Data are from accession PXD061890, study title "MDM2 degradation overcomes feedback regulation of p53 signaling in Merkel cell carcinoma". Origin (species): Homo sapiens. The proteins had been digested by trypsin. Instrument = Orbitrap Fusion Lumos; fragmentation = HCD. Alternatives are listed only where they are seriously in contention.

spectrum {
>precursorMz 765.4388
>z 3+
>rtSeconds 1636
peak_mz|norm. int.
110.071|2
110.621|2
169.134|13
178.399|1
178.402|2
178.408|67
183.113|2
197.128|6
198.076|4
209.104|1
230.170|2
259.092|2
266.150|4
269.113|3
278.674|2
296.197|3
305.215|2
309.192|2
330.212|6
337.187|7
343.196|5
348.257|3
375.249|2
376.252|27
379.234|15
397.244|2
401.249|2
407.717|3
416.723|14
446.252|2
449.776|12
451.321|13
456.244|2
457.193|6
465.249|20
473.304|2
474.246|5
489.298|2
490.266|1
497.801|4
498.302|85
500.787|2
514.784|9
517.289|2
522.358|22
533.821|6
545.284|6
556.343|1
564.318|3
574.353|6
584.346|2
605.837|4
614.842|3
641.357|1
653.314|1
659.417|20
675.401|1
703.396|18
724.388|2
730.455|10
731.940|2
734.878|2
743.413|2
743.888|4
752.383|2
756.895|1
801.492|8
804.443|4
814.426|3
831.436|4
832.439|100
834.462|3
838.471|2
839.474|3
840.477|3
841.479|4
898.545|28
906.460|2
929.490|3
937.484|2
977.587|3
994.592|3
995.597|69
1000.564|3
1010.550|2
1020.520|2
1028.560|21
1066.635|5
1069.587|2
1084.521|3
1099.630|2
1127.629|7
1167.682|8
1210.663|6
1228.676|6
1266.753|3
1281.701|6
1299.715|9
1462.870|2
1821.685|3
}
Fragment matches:
451.321,y1+
522.358,y2+
659.417,y3+
330.212,y3++
730.455,y4+
801.492,y5+
401.249,y5++
898.545,y6+
449.776,y6++
995.597,y7+
498.302,y7++
1066.635,y8+
533.821,y8++
1167.682,y9+
584.346,y9++
1266.753,y10+
1462.870,y12+
731.940,y12++
376.252,b1+
473.304,b2+
574.353,b3+
703.396,b4+
832.439,b5+
929.490,b6+
1028.560,b7+
1127.629,b8+
1228.676,b9+
1299.715,b10+
556.343,b3-H2O+
814.426,b5-H2O+
1010.550,b7-H2O+
1210.663,b9-H2O+
1281.701,b10-H2O+
348.257,a1+
675.401,a4+
804.443,a5+
1000.564,a7+
1099.630,a8+
169.134,int. PV-CO
197.128,int. PV
209.104,int. AH
259.092,int. EE
266.150,int. APP
296.197,int. PVV
337.187,int. APPA
397.244,int. PVVT
457.193,int. PTEE
474.246,int. PPAAH
545.284,int. PPAAHA
653.314,int. PTEEPV
110.071,immonium H
305.215,intact tag
Proposed sequence: [TMTpro]-APTEEPVVTAPPAAHAK[TMTpro] - very high, 99%
Intensity explained: 72%
Bonds covered: 16 of 16
From protein: Angiomotin-like protein 2 (AMOTL2, Q9Y2J4)
Taxon: Homo sapiens